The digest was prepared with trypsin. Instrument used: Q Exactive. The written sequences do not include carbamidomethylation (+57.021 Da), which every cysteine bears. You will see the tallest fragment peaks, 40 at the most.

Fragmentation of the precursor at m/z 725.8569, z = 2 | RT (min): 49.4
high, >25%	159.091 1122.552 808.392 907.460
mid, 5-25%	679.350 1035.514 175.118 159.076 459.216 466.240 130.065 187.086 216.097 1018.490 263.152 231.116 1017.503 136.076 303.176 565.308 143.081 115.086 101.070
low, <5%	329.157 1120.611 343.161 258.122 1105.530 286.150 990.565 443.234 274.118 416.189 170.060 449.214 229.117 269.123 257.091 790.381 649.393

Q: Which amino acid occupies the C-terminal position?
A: R, arginine.

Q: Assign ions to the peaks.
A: immonium Q 101.070, a(2) 115.086, immonium Y 136.076, b(2) 143.081, immonium W 159.091, y(1) 175.118, internal-SQ 216.097, internal-VE 229.117, internal-AW 258.122, internal-WS 274.118, y(2)-NH3 286.150, y(2) 303.176, b(3) 329.157, internal-VEN 343.161, b(4) 416.189, y(3)-NH3 449.214, y(3) 466.240, y(4) 565.308, y(5) 679.350, y(6)-H2O 790.381, y(6) 808.392, y(7) 907.460, y(8)-H2O 1017.503, y(8)-NH3 1018.490, y(8) 1035.514, y(9)-NH3 1105.530, y(9) 1122.552

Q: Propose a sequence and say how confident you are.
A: AAWSQVENVYQR
ID confidence: 99%